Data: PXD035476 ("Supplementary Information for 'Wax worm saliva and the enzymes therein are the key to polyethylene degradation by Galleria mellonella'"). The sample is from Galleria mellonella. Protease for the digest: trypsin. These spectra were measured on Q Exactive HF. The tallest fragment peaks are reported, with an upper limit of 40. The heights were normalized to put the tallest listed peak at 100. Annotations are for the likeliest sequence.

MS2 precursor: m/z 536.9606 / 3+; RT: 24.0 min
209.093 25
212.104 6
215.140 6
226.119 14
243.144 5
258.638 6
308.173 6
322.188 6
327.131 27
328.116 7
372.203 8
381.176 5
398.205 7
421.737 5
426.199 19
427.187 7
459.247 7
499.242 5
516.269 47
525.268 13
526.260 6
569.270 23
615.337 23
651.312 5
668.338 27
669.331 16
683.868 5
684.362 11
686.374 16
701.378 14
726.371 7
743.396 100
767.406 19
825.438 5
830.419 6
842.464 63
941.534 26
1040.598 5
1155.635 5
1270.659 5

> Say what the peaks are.
322.188 = y2; 459.247 = y3; 516.269 = y4; 258.638 = y4^2; 615.337 = y5; 308.173 = y5^2; 686.374 = y6; 743.396 = y7; 372.203 = y7^2; 842.464 = y8; 421.737 = y8^2; 941.534 = y9; 1040.598 = y10; 1155.635 = y11; 683.868 = y13^2; 243.144 = b2; 569.270 = b5; 668.338 = b6; 767.406 = b7; 499.242 = y4-NH3; 726.371 = y7-NH3; 825.438 = y8-NH3; 226.119 = b2-NH3; 651.312 = b6-NH3; 1270.659 = b13-NH3; 212.104 = internal PN; 327.131 = internal PND; 426.199 = internal PNDV; 525.268 = internal PNDVV

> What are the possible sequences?
NKPNDVVVGAVGHFR
Chance of being right: 99%
Runners-up: none found

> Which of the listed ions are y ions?
y2, y3, y4, y5, y6, y7, y8, y9, y10, y11 and y13.

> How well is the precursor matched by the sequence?
We calculate m/z 536.9584, so the error is +4.2 ppm.

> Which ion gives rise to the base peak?
The ion y7 gives the peak at m/z 743.396; it corresponds to the last 7 residues (GAVGHFR), charge 1+.

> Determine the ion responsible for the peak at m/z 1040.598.
It is y10 at m/z 1040.598: the last 10 residues (VVVGAVGHFR), charge 1+.